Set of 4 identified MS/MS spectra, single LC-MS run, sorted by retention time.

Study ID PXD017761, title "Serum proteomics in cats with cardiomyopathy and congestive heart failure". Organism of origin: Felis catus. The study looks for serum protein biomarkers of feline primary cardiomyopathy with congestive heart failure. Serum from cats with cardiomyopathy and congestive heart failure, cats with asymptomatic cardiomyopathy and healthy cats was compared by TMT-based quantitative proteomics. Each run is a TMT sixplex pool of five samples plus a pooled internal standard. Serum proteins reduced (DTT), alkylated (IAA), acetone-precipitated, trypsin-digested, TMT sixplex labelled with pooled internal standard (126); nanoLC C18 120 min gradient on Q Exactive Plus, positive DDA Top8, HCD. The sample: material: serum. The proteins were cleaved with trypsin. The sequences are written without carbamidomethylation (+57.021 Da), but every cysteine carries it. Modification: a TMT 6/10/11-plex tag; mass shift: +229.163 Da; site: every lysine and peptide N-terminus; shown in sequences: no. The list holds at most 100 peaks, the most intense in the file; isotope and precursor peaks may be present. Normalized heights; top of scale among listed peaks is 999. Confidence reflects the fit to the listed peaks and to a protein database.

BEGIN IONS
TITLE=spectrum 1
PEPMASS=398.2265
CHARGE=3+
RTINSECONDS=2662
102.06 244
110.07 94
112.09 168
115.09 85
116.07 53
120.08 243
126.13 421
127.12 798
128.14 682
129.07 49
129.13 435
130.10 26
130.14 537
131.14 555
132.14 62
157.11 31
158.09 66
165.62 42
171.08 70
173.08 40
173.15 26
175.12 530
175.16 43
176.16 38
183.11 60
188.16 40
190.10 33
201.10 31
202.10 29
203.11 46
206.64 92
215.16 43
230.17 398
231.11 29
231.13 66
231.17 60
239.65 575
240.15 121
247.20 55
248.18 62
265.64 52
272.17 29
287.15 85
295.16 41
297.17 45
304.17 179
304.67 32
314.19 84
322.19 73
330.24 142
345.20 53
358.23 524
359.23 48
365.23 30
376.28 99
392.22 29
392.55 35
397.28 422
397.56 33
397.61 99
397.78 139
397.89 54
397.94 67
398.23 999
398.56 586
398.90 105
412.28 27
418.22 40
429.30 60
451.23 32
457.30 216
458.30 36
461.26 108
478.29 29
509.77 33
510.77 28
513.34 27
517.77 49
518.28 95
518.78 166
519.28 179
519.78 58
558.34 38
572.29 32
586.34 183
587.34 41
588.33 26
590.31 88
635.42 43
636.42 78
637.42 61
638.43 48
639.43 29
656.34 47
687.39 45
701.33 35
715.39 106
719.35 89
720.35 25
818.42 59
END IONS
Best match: QVEEFRR - 0.98
Modified residues: only the fixed ones; Precursor error: +1.1 ppm; Protein match: Apolipoprotein A-IV (APOA4, M3W955); Residues: 299-305; Protein's organism: Felis catus
Fragment annotation: 175.12 -> y1 | 478.29 -> y3 | 239.65 -> y3 2+ | 304.17 -> y4 2+ | 203.11 -> y4 3+ | 418.22 -> y6 2+ | 358.23 -> b1 | 457.30 -> b2 | 586.34 -> b3 | 715.39 -> b4 | 157.11 -> y1-H2O | 158.09 -> y1-NH3 | 314.19 -> y2-NH3 | 461.26 -> y3-NH3 | 231.13 -> y3-NH3 2+ | 590.31 -> y4-NH3 | 295.16 -> y4-H2O 2+ | 719.35 -> y5-NH3 | 818.42 -> y6-NH3 | 330.24 -> a1 | 429.30 -> a2 | 558.34 -> a3 | 687.39 -> a4 | 392.22 -> parent-H2O 3+ | 392.55 -> parent-NH3 3+ | 398.23 -> parent 3+ | 102.06 -> imm. E | 112.09 -> imm. R-NH3 | 120.08 -> imm. F | 230.17 -> cleaved tag | 126.13 -> reporter ion | 127.12 -> reporter ion | 128.14 -> reporter ion | 129.13 -> reporter ion | 130.14 -> reporter ion | 131.14 -> reporter ion | 132.14 -> reporter ion isotope | 231.17 -> cleaved tag isotope | 240.15 -> y3 2+ isotope | 304.67 -> y4 2+ isotope | 359.23 -> b1 isotope | 398.56 -> parent 3+ isotope | 398.90 -> parent 3+ 2nd isotope | 458.30 -> b2 isotope | 587.34 -> b3 isotope | 720.35 -> y5-NH3 isotope

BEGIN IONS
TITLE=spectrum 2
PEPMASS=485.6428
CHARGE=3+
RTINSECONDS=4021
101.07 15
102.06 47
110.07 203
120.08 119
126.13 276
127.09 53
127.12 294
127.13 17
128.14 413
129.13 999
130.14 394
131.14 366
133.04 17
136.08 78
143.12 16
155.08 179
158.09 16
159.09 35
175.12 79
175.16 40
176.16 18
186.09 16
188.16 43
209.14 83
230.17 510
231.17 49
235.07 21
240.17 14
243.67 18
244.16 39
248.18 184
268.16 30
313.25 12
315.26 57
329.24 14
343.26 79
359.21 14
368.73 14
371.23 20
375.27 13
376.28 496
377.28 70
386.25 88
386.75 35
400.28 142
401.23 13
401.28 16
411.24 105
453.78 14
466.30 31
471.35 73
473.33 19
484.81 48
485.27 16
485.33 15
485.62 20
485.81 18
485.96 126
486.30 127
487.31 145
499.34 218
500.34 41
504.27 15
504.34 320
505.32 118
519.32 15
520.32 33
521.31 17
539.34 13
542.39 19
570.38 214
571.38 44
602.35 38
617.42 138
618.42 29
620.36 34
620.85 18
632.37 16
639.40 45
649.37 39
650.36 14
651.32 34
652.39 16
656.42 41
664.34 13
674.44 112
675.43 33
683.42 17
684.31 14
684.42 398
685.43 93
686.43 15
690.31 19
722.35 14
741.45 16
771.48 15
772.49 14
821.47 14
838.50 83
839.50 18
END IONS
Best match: IGVANPGLQK - 0.99
Modified residues: only the fixed ones; Precursor error: +3.0 ppm; Protein match: Carbonic anhydrase (CA2, A0ABI7XXQ5); Residues: 152-161; Protein's organism: Felis catus
Fragment annotation: 376.28 -> y1 | 504.34 -> y2 | 617.42 -> y3 | 674.44 -> y4 | 386.25 -> y5 2+ | 343.26 -> b1 | 400.28 -> b2 | 499.34 -> b3 | 570.38 -> b4 | 684.42 -> b5 | 838.50 -> b7 | 487.31 -> y2-NH3 | 244.16 -> y2-NH3 2+ | 821.47 -> b7-NH3 | 315.26 -> a1 | 471.35 -> a3 | 542.39 -> a4 | 127.09 -> internal PG-CO | 155.08 -> internal PG | 158.09 -> internal AN-CO | 186.09 -> internal AN | 268.16 -> internal PGL | 101.07 -> imm. Q | 230.17 -> cleaved tag | 126.13 -> reporter ion | 127.12 -> reporter ion | 127.13 -> reporter ion | 128.14 -> reporter ion | 129.13 -> reporter ion | 130.14 -> reporter ion | 131.14 -> reporter ion | 231.17 -> cleaved tag isotope | 377.28 -> y1 isotope | 386.75 -> y5 2+ isotope | 401.28 -> b2 isotope | 500.34 -> b3 isotope | 571.38 -> b4 isotope | 618.42 -> y3 isotope | 685.43 -> b5 isotope | 686.43 -> b5 2nd isotope | 839.50 -> b7 isotope

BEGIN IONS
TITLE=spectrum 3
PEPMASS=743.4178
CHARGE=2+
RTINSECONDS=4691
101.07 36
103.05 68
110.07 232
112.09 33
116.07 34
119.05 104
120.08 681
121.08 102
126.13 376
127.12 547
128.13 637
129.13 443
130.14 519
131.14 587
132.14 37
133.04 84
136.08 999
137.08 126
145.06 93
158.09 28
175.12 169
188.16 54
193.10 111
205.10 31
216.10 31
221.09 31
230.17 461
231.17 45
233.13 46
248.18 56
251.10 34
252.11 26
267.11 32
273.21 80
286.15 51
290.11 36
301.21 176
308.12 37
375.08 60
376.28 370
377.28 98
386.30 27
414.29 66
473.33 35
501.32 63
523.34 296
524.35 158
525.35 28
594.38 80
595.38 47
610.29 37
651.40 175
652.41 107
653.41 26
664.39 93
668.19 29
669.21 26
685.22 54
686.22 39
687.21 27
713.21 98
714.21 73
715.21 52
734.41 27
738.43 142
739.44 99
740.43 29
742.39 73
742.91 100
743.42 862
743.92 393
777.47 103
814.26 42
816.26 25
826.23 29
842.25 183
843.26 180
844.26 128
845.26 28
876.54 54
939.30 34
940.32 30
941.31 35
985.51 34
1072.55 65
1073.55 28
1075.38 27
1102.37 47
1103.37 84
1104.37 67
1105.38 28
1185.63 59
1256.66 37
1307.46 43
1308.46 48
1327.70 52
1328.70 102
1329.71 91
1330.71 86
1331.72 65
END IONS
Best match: AISYLVSGYQR - 0.99
Modified residues: only the fixed ones; Precursor error: +1.4 ppm; Protein match: Pregnancy zone protein-like (PZP, A0ABI7YCX2); Residues: 1011-1021; Protein's organism: Felis catus
Fragment annotation: 175.12 -> y1 | 610.29 -> y5 | 985.51 -> y8 | 1072.55 -> y9 | 1185.63 -> y10 | 301.21 -> b1 | 414.29 -> b2 | 501.32 -> b3 | 664.39 -> b4 | 777.47 -> b5 | 876.54 -> b6 | 158.09 -> y1-NH3 | 286.15 -> y2-NH3 | 273.21 -> a1 | 386.30 -> a2 | 473.33 -> a3 | 734.41 -> parent-H2O 2+ | 743.42 -> parent 2+ | 290.11 -> internal SGY-H2O | 308.12 -> internal SGY | 101.07 -> imm. Q | 112.09 -> imm. R-NH3 | 136.08 -> imm. Y | 230.17 -> cleaved tag | 126.13 -> reporter ion | 127.12 -> reporter ion | 128.13 -> reporter ion | 129.13 -> reporter ion | 130.14 -> reporter ion | 131.14 -> reporter ion | 132.14 -> reporter ion isotope | 137.08 -> imm. Y isotope | 231.17 -> cleaved tag isotope | 743.92 -> parent 2+ isotope | 1073.55 -> y9 isotope

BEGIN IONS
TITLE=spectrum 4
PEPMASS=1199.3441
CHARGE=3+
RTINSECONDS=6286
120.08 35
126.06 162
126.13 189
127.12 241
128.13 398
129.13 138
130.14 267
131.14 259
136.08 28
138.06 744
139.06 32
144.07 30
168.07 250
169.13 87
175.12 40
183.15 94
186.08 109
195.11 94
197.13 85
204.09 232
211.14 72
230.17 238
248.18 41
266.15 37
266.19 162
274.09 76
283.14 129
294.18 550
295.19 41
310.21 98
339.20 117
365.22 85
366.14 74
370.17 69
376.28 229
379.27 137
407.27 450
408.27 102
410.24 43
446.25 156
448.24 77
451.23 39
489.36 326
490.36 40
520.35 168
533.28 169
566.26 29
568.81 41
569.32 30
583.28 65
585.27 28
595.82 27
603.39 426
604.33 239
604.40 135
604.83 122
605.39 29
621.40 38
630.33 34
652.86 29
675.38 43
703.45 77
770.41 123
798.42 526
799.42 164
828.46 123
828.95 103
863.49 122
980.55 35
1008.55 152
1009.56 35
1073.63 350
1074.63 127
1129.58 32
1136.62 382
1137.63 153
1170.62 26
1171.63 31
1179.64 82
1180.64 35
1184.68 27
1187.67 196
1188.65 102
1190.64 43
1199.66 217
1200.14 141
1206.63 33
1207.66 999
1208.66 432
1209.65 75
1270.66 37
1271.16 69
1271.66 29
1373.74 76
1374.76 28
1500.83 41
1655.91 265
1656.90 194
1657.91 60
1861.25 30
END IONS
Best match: TDSPPAPIQAPPVILTLPGQSVNPLCVDIK - 0.99
Modified residues: only the fixed ones; Precursor error: +0.1 ppm; Protein match: Inter-alpha-trypsin inhibitor heavy chain 4 (ITIH4, A0ABI7XZM6); Residues: 780-809; Protein's organism: Felis catus
Fragment annotation: 376.28 -> y1 | 489.36 -> y2 | 703.45 -> y4 | 863.49 -> y5 | 1073.63 -> y7 | 1187.67 -> y8 | 1655.91 -> y13 | 828.46 -> y13 2+ | 446.25 -> b2 | 533.28 -> b3 | 630.33 -> b4 | 798.42 -> b6 | 1008.55 -> b8 | 1136.62 -> b9 | 1207.66 -> b10 | 1500.83 -> b13 | 294.18 -> y3-NH3 2+ | 1190.64 -> b10-NH3 | 169.13 -> internal PV-CO | 183.15 -> internal PI-CO | 195.11 -> internal PP | 197.13 -> internal PV | 211.14 -> internal PI | 266.15 -> internal PPA | 283.14 -> internal PGQ | 310.21 -> internal PVI | 339.20 -> internal PIQ | 365.22 -> internal APPV | 370.17 -> internal PGQS | 407.27 -> internal PPVI | 410.24 -> internal APIQ | 520.35 -> internal PPVIL | 583.28 -> internal PGQSVN | 621.40 -> internal PPVILT | 230.17 -> cleaved tag | 126.13 -> reporter ion | 127.12 -> reporter ion | 128.13 -> reporter ion | 129.13 -> reporter ion | 130.14 -> reporter ion | 131.14 -> reporter ion | 408.27 -> internal PPVI isotope | 490.36 -> y2 isotope | 799.42 -> b6 isotope | 1009.56 -> b8 isotope | 1074.63 -> y7 isotope | 1137.63 -> b9 isotope | 1208.66 -> b10 isotope | 1656.90 -> y13 isotope | 1657.91 -> y13 2nd isotope